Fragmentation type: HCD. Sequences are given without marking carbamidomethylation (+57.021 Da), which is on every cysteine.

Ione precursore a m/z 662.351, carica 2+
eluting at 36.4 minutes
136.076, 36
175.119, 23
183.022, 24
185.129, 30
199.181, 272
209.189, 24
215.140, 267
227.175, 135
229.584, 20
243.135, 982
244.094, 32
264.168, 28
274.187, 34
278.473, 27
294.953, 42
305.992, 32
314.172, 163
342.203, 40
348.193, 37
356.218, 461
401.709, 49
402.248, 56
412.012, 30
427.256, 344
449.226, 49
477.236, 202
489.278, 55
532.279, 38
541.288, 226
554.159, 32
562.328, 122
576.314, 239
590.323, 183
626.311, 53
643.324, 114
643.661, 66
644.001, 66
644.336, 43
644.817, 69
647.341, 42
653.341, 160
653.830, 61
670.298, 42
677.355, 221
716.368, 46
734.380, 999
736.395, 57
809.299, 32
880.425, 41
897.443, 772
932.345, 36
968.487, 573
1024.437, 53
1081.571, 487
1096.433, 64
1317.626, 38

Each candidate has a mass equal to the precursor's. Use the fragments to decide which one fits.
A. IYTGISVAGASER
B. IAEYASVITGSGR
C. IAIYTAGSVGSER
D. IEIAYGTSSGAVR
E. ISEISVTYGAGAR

Answer: D, IEIAYGTSSGAVR. Tally of matched b and y ions: 1 for A, 6 for B, 3 for C, 17 for D and 1 for E.

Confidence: confident
Fragment assignments:
immonium Y: 136.076
y_1: 175.119
internal IA: 185.129
a_2: 215.140
b_2: 243.135
y_2: 274.187
internal EIA: 314.172
internal IAY: 348.193
b_3: 356.218
y_4: 402.248
b_4: 427.256
y_9^2+: 449.226
internal EIAY: 477.236
y_5: 489.278
y_11-H2O^2+: 532.279
y_11^2+: 541.288
a_5: 562.328
y_6: 576.314
b_5: 590.323
b_6: 647.341
p-H2O^2+: 653.341
p-NH3^2+: 653.830
y_7: 677.355
y_8-H2O: 716.368
y_8: 734.380
y_9-NH3: 880.425
y_9: 897.443
y_10: 968.487
y_11: 1081.571